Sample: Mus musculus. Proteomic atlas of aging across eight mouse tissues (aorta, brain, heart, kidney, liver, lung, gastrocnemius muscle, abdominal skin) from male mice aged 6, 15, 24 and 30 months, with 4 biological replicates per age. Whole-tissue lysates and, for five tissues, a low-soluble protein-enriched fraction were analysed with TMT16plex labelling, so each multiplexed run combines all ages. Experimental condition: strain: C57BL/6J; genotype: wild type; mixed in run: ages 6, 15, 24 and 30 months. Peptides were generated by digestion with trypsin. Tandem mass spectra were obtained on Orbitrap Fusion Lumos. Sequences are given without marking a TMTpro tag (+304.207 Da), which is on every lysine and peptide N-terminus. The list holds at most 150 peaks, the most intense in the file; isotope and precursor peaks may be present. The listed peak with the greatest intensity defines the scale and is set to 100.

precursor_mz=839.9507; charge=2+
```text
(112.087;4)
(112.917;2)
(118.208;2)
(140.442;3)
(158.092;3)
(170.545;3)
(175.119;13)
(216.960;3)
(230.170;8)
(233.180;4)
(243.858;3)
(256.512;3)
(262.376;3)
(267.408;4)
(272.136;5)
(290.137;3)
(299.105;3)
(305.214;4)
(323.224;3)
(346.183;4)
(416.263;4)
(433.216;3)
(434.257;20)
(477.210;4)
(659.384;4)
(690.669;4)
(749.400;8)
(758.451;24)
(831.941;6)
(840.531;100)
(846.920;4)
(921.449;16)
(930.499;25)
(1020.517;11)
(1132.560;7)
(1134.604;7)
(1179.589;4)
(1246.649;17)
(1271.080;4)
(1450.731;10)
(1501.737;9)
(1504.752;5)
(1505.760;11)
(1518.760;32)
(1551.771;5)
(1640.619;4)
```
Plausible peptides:
1. EISDGDVIISGNR, 0.99
Modifications: only the fixed ones
Formula: C64[13C]7H120N18[15N]2O26
Monoisotopic mass: 1677.8858 Da
Error: +0.6 ppm
Backbone bonds with an ion: 8 of 12
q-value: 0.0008
Source protein: Epidermal growth factor receptor (Egfr, Q01279)
Location: 455-467
Observed mass: 1677.887 Da
Residues whose order the peaks leave open: S3-D4, G5-D6, G11-N12
Annotation:
  112.087 imm(R-NH3)
  158.092 y1-NH3+
  175.119 y1+
  272.136 y2-NH3+
  305.214 whole tag
  346.183 y3+
  433.216 y4+
  434.257 b1+
  659.384 y6+
  749.400 b4+
  758.451 y7+
  921.449 b6+
  930.499 y9+
  1020.517 b7+
  1132.560 y11+